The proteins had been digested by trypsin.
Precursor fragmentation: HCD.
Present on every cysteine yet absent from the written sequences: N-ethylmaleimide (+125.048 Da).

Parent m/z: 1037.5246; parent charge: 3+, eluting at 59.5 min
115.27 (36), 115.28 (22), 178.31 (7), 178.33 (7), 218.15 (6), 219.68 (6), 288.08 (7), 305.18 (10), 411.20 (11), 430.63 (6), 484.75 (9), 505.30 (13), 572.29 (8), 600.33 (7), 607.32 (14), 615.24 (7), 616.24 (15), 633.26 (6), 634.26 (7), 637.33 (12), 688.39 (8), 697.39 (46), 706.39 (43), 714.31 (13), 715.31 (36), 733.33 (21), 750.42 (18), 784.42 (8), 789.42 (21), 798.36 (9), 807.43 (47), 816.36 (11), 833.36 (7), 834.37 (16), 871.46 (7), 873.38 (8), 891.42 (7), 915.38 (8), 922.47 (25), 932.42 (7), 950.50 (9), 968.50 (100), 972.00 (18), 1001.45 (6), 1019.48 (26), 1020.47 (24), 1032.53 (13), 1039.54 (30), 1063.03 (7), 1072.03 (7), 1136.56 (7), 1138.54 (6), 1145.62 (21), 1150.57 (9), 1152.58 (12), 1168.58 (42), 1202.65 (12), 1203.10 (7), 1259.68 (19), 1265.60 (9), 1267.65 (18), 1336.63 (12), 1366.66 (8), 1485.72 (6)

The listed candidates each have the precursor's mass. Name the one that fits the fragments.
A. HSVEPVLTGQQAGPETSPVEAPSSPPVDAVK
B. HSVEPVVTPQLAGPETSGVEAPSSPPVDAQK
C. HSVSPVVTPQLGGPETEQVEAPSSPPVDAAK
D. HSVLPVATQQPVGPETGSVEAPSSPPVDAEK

C. Series b and y, matched ions: 0 for A, 0 for B, 23 for C and 1 for D.

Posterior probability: 99%
Assignments: y(2) at 218.15; b(4) at 411.20; y(10)++ at 484.75; y(6) at 600.33; b(6) at 607.32; b(7)-H2O at 688.39; y(7) at 697.39; b(7) at 706.39; y(8) at 784.42; b(8)-H2O at 789.42; b(8) at 807.43; y(9) at 871.46; b(18)++ at 922.47; y(10)-H2O at 950.50; y(10) at 968.50; b(19)++ at 972.00; b(10) at 1032.53; y(11) at 1039.54; b(21)-H2O++ at 1063.03; b(21)++ at 1072.03; b(11) at 1145.62; y(12)-H2O at 1150.57; y(23)++ at 1152.58; y(12) at 1168.58; b(12) at 1202.65; y(24)++ at 1203.10; b(13) at 1259.68; y(13) at 1267.65